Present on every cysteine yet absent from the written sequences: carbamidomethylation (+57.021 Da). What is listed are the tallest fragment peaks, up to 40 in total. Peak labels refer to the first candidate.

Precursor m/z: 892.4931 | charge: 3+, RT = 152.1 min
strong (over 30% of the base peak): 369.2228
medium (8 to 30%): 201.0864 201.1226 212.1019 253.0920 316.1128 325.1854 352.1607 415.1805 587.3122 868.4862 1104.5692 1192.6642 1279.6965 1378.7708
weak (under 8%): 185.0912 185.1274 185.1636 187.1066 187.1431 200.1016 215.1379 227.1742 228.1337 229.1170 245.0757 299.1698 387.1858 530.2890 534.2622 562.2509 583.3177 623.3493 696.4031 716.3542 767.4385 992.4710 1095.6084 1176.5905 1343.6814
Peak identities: y3 at 369.2228 | y5 at 583.3177 | y6 at 696.4031 | y7 at 767.4385 | y8 at 868.4862 | y10 at 1095.6084 | y11 at 1192.6642 | y12 at 1279.6965 | y13 at 1378.7708 | b2 at 201.0864 | b3 at 316.1128 | b4 at 415.1805 | b5 at 562.2509 | a4 at 387.1858 | int SP at 185.0912 | int AL at 185.1274 | int VS at 187.1066 | int IT-CO at 187.1431 | int PN at 212.1019 | int IT at 215.1379 | int IL at 227.1742 | int NI at 228.1337 | int ED at 245.0757 | int LNA at 299.1698 | int PNI at 325.1854 | int PNILNA at 623.3493
Suggested sequence: AEDVFPNILNALVSPNITAIVDPPR
P(correct): 90%
Runners-up: n/a
Mods: none | Chemical formula: C121H195N31O37 | Calculated mass: 2674.4330 Da | Error: +9.1 ppm | Backbone bonds with an ion: 13 of 24 | Protein match: tRNA (uracil(54)-C(5))-methyltransferase (TRMT2A, A0A671YJT8) | Measured neutral mass: 2674.457 Da | Residues the ladder does not order: A1-E2, P6-L12, N16-I17, V21-D22, P23-R25

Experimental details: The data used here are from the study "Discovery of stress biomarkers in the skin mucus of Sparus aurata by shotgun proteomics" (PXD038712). Origin (species): Sparus aurata. Sample conditions: material: skin mucus; treatment: hypoxia. Digestion protease: trypsin. MS instrument: Q Exactive.